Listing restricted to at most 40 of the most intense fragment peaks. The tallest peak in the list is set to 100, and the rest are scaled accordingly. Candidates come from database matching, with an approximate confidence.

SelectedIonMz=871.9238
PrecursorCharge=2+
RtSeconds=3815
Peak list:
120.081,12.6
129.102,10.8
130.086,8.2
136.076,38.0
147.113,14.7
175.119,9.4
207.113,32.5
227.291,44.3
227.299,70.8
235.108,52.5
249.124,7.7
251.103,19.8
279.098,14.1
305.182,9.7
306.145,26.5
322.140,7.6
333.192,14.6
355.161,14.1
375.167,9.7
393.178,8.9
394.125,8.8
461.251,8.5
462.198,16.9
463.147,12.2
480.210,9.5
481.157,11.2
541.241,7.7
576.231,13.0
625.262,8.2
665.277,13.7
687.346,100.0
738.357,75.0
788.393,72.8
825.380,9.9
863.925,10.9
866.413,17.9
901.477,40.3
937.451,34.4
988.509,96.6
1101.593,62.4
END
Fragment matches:
y1 147.113
y3 305.182
y1-H2O 129.102
y1-NH3 130.086
a2 249.124
immonium F 120.081
Proposed peptides:
* FEDESFDRLLWSAK | 60%

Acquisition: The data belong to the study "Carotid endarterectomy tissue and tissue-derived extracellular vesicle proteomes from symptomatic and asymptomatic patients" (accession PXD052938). Source species: Homo sapiens. Proteolysis was carried out with trypsin. These are HCD spectra acquired on Orbitrap Exploris 480.